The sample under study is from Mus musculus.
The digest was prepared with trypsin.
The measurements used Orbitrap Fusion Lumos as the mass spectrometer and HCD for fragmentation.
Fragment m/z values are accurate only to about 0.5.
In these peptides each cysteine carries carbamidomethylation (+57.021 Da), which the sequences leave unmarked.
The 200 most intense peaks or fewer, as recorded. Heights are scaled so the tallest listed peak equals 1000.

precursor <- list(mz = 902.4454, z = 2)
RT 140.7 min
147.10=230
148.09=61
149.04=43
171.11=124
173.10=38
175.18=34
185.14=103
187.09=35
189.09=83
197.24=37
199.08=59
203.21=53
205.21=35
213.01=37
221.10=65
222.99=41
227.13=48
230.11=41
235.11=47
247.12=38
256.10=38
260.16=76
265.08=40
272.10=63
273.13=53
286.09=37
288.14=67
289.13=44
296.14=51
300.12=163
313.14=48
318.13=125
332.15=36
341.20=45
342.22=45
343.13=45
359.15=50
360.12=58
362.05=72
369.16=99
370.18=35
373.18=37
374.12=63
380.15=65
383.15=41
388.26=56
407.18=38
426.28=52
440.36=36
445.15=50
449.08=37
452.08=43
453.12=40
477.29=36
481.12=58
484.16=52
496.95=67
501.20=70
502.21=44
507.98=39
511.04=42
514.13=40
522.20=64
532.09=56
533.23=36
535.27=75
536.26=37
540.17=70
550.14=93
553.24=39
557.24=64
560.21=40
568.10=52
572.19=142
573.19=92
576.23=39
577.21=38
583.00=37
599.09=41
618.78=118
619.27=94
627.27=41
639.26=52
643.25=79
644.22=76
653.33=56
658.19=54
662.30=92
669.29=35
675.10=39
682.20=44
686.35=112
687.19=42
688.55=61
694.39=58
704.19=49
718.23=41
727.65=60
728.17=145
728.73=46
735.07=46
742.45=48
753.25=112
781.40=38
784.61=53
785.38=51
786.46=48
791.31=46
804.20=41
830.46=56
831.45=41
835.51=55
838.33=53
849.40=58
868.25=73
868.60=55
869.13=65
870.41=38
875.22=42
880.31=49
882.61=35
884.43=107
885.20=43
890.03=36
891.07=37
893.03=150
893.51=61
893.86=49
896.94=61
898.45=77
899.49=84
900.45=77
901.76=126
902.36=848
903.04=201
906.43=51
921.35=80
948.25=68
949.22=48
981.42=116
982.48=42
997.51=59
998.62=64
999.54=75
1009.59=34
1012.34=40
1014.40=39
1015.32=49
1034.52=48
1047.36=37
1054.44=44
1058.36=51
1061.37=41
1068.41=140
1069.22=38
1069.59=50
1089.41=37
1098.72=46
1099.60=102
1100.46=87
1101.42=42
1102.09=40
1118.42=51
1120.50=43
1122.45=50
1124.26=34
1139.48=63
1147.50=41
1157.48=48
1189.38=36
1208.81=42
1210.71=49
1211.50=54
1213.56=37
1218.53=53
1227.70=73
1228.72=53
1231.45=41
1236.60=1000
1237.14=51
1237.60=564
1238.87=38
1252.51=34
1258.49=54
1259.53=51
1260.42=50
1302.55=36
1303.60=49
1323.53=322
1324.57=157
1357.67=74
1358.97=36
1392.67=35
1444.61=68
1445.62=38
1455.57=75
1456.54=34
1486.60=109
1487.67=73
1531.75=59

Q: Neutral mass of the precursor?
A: (m/z − 1.00728) × 2 = 1802.876 Da.

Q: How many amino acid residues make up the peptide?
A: The peptide has 17 residues.

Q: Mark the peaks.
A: y1 (147.10); y2 (260.16); y3 (407.18); y5 (535.27); y6 (682.20); y7 (753.25); y9 (981.42); y10 (1068.41); y11 (1139.48); y12 (1236.60); y12^2 (618.78); y13 (1323.53); y13^2 (662.30); y14 (1486.60); b2 (189.09); b3 (318.13); b4 (481.12); b5 (568.10); y12-18 (1218.53); b3-18 (300.12); b5-18 (550.14); b7-18 (718.23); y9 iso1 (982.48); y10 iso1 (1069.22); y13 iso1 (1324.57); y14 iso1 (1487.67)

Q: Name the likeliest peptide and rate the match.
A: TSEYSPASLDAFGAFLK
Estimated probability: 99%
Runners-up: none found